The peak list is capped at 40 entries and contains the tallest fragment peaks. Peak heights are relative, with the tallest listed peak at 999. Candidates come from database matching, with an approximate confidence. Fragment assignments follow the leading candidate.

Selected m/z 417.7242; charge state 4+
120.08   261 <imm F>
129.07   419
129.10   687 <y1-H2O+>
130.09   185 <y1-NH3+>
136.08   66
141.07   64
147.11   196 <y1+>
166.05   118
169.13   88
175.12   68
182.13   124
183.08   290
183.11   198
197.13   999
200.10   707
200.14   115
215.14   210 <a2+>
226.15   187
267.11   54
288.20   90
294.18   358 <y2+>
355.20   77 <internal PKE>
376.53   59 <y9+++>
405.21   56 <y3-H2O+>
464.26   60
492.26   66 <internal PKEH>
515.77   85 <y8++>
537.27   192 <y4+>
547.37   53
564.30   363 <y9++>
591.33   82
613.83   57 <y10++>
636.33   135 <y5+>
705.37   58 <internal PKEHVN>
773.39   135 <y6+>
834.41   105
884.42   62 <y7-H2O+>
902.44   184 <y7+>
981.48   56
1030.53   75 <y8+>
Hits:
1. EIAQVPKEHVNEFK (confidence 99%)
Modified residues: none
Monoisotopic mass: 1666.8679 Da
Error: -0.1 ppm
Intensity explained: 47%
Precursor neutral mass: 1666.868 Da
Termini: one end was not made by the enzyme

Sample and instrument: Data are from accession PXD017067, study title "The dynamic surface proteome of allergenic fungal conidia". Sample details: organism: Alternaria alternata; material: resting conidia. Cleavage enzyme: trypsin. The data come from Q Exactive.